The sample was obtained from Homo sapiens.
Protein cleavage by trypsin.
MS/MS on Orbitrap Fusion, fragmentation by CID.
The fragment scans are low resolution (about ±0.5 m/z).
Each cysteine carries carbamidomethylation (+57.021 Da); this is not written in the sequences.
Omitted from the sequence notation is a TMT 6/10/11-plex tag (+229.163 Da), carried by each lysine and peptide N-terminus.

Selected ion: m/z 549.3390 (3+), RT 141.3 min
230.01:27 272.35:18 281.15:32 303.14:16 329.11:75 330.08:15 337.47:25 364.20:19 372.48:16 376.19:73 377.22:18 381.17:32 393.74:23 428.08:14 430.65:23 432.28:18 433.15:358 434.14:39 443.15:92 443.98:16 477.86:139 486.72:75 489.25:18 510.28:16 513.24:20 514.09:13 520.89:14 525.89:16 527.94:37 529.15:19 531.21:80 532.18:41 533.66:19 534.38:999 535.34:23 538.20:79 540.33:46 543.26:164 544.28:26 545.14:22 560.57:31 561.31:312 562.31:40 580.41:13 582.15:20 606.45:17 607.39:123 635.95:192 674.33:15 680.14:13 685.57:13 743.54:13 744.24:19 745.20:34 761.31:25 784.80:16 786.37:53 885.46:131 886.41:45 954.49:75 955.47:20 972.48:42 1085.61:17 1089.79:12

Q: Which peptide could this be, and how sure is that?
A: LSVWAVSLQGK, probability 99%

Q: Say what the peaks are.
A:
281.15,y3^2
376.19,y1
377.22,y1 iso1
381.17,y5^2
393.74,b5^2
430.65,y6^2
433.15,y2
434.14,y2 iso1
443.15,b6^2
477.86,b7-H2O^2
486.72,b7^2
534.38,b8-H2O^2
561.31,y3
562.31,y3 iso1
607.39,b9^2
635.95,b10^2
761.31,y5
786.37,b5
885.46,b6
886.41,b6 iso1
954.49,b7-H2O
955.47,b7-H2O iso1
972.48,b7
1085.61,b8

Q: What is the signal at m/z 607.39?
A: The ion b9^2 accounts for m/z 607.39: the first 9 residues (LSVWAVSLQ), charge 2+.

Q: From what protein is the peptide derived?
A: Tectonin beta-propeller repeat-containing protein 1 (TECPR1, Q7Z6L1), residues 209 to 219.

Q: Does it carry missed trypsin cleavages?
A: No missed sites.